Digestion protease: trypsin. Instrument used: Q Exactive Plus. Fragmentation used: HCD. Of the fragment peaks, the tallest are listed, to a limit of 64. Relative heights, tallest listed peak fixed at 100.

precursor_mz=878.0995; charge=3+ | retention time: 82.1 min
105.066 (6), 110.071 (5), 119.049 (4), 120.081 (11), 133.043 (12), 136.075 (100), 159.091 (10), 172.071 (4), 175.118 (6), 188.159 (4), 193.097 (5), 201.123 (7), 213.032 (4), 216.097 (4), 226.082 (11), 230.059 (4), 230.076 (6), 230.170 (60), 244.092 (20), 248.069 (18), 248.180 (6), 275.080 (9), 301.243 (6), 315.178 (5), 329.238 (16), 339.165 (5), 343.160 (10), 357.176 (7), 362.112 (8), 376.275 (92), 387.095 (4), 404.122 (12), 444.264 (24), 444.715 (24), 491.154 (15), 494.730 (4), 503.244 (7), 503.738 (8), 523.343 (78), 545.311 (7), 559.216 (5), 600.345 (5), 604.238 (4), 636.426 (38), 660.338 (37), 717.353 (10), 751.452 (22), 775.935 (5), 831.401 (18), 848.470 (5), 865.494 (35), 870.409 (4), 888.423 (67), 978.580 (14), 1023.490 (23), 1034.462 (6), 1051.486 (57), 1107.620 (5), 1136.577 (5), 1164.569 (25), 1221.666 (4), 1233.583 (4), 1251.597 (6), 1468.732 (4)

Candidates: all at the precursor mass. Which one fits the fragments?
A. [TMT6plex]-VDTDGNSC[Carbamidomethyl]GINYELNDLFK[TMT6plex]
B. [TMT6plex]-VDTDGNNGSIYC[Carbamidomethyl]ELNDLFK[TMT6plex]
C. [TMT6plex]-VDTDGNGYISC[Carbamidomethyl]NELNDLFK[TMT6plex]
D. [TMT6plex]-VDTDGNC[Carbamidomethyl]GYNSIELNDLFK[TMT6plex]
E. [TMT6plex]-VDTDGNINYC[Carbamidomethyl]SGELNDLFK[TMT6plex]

(C)
Count the b and y ions that match: 13 for A, 13 for B, 19 for C, 13 for D and 13 for E.

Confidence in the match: very strong
Marked peaks: immonium F = 120.08; immonium C(cam) = 133.04; immonium Y = 136.08; int. GN = 172.07; int. IS = 201.12; int. NE-CO = 216.10; int. NE-H2O = 226.08; int. SC[Carbamidomethyl]-H2O = 230.06; int. ND = 230.08; intact tag = 230.17; int. NE = 244.09; int. SC[Carbamidomethyl] = 248.07; int. C[Carbamidomethyl]N = 275.08; a1 = 301.24; b1 = 329.24; int. NEL-H2O = 339.17; int. LND = 343.16; int. NEL = 357.18; int. SC[Carbamidomethyl]N = 362.11; y1 = 376.28; int. C[Carbamidomethyl]NE = 404.12; b2 = 444.26; int. SC[Carbamidomethyl]NE = 491.15; y2 = 523.34; b3 = 545.31; y3 = 636.43; b4 = 660.34; b5 = 717.35; y4 = 751.45; b6 = 831.40; y5-NH3 = 848.47; y5 = 865.49; b7-H2O = 870.41; b7 = 888.42; y6 = 978.58; a8 = 1023.49; b8-NH3 = 1034.46; b8 = 1051.49; y7 = 1107.62; a9 = 1136.58; b9 = 1164.57; y8 = 1221.67; b10-H2O = 1233.58; b10 = 1251.60; y10 = 1468.73